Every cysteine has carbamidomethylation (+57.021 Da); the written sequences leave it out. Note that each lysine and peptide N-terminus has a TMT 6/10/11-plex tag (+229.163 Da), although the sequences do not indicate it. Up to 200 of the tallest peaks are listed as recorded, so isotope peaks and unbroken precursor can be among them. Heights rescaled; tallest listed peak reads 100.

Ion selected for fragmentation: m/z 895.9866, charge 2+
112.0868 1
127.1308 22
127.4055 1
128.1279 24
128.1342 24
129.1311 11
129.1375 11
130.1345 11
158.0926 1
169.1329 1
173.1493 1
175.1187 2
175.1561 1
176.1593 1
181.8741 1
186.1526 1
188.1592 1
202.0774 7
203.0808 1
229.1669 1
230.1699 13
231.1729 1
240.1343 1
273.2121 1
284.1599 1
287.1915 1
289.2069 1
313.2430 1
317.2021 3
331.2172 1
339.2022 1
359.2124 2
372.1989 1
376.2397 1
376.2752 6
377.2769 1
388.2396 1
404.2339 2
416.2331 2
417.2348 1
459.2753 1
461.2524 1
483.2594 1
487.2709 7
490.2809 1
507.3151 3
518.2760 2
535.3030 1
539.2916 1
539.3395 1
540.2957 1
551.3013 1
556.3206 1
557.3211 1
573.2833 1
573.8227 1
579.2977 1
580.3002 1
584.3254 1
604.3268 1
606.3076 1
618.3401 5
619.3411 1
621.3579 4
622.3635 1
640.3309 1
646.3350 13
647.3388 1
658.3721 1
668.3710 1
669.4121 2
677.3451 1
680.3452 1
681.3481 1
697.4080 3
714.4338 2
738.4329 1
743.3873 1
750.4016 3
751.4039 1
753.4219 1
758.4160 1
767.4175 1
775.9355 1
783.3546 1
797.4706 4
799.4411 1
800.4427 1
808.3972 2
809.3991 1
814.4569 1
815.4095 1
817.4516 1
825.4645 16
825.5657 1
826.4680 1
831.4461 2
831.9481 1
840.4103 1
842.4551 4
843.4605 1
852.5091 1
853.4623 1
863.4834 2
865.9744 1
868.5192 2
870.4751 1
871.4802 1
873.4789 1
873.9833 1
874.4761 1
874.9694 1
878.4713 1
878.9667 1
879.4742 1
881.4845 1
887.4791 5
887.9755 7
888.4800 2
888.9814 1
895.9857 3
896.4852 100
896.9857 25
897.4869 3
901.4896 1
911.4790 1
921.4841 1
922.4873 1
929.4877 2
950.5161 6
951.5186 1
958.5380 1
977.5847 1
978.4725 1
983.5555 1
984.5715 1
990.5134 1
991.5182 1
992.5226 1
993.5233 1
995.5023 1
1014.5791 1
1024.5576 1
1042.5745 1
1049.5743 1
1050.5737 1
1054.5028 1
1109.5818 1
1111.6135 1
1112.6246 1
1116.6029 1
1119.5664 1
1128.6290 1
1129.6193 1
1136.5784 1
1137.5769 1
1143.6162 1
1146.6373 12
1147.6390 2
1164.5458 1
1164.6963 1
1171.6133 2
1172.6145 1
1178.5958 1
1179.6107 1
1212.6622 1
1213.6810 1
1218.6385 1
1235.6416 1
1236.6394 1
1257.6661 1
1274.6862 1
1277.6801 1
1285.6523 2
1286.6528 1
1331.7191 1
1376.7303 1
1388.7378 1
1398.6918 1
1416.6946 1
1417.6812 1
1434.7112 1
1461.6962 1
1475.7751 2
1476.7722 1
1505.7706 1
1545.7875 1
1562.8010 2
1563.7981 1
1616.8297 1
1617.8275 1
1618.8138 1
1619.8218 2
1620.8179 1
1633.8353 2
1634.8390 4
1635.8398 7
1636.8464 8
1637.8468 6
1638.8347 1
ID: GEYTQLAGSVPAAAAR, strong, 90%
Molecular formula: C75[13C]4H128N21[15N]O25
Error: +3.4 ppm
Intensity explained: 32%
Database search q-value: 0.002
Protein: T9SS type A sorting domain-containing protein (EU348_15750, A0A411DQD8)
Residues: 211-226
Observed mass: 1789.959 Da
Residues the ladder does not order: G8-S9, P11-A14
Identified fragments: 128.1279 (tag reporter), 128.1342 (tag reporter), 127.1308 (tag reporter), 230.1699 (whole tag), 129.1311 (tag reporter), 129.1375 (tag reporter), 130.1345 (tag reporter), 887.9755 (p-NH3++ isotope), 887.4791 (p-NH3++), 895.9857 (p++), 416.2331 (b_2), 888.4800 (p-NH3++ 2nd isotope), 808.3972 (b_5), 175.1187 (y_1), 871.4802 (y_10 isotope), 870.4751 (y_10), 809.3991 (b_5 isotope), 983.5555 (y_11), 1617.8275 (b_15 isotope), 388.2396 (a_2), 556.3206 (y_6), 992.5226 (b_7), 579.2977 (b_3), 1236.6394 (b_10 isotope), 287.1915 (b_1), 799.4411 (y_9), 993.5233 (b_7 isotope), 1112.6246 (y_12 isotope), 231.1729 (whole tag isotope), 1616.8297 (b_15), 1235.6416 (b_10), 539.2916 (y_6-NH3), 921.4841 (b_6), 680.3452 (b_4), 1212.6622 (y_13), 1136.5784 (b_9), 551.3013 (a_3), 1111.6135 (y_12), 1545.7875 (b_14), 1119.5664 (b_9-NH3), 681.3481 (b_4 isotope), 112.0868 (imm R-NH3), 557.3211 (y_6 isotope), 853.4623 (y_10-NH3), 158.0926 (y_1-NH3), 888.9814 (p-NH3++ 3rd isotope), 580.3002 (b_3 isotope), 540.2957 (y_6-NH3 isotope), 417.2348 (b_2 isotope)

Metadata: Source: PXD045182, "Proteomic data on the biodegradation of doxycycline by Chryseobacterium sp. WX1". The sample is from Chryseobacterium sp. P567. Digestion protease: trypsin. The instrument in this experiment was Orbitrap Exploris 480; ions were fragmented by HCD.